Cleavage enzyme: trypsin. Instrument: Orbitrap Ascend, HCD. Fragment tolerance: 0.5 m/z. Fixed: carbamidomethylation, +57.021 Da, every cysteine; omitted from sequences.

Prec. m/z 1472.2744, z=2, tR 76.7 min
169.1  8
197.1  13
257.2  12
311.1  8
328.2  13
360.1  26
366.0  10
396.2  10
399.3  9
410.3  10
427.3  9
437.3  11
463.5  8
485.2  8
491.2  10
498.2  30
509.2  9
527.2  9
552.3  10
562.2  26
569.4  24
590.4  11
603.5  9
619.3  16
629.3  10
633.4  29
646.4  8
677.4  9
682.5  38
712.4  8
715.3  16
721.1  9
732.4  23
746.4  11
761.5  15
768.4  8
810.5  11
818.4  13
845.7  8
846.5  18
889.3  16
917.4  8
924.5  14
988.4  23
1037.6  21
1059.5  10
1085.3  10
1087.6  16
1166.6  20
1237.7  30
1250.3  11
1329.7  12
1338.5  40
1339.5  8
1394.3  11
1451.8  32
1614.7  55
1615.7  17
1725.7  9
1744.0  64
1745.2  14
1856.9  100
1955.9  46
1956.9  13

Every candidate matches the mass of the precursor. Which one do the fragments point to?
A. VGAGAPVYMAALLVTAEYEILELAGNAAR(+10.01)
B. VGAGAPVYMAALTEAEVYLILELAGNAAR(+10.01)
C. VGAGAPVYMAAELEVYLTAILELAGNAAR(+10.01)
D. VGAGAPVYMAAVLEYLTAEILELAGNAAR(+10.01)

Candidate D, VGAGAPVYMAAVLEYLTAEILELAGNAAR(+10.01).

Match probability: 0.99
Interpreted peaks: 257.2 -> a(4), 328.2 -> a(5), 498.2 -> y(5), 552.3 -> b(7), 569.4 -> y(6), 682.5 -> y(7), 715.3 -> b(8), 818.4 -> a(9), 846.5 -> b(9), 917.4 -> b(10), 924.5 -> y(9), 988.4 -> b(11), 1037.6 -> y(10), 1059.5 -> a(12), 1087.6 -> b(12), 1166.6 -> y(11), 1237.7 -> y(12), 1329.7 -> b(14), 1338.5 -> y(13), 1339.5 -> y(13) isotope, 1394.3 -> y(27) 2+, 1451.8 -> y(14), 1614.7 -> y(15), 1615.7 -> y(15) isotope, 1744.0 -> y(16), 1745.2 -> y(16) isotope, 1856.9 -> y(17), 1955.9 -> y(18), 1956.9 -> y(18) isotope